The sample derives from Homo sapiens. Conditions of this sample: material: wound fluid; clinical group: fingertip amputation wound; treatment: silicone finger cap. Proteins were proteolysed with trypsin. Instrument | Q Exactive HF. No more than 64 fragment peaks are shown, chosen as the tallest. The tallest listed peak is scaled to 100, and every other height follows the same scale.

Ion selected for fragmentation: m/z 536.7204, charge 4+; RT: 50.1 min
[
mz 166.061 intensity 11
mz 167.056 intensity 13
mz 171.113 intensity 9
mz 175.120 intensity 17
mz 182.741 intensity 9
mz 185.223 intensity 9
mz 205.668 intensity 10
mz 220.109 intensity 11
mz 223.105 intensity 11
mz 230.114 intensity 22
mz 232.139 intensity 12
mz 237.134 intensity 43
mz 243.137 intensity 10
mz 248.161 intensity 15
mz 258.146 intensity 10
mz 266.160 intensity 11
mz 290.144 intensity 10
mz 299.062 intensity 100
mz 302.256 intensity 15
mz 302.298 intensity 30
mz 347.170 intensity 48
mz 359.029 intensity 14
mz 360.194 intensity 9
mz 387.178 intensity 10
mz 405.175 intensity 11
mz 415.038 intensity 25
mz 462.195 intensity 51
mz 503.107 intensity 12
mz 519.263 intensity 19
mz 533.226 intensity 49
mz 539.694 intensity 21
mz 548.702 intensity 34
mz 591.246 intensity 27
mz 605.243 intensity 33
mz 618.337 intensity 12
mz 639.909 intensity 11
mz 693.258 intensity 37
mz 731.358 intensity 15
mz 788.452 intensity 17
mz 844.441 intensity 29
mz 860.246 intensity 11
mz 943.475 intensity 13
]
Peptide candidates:
1. VHTEC(cam)C(cam)HGDLLEC(cam)ADD(cam)R 0.65
2. VHTEC(cam)C(cam)HGDLLEC(cam)AD(cam)DR 0.10
Observed mass: 2142.852 Da
Ions assigned (top candidate):
mz,ion
175.120,y1
237.134,b2
347.170,y2
462.195,y3
533.226,y4
539.694,b9-H2O++
548.702,b9++
605.243,b10++
693.258,y5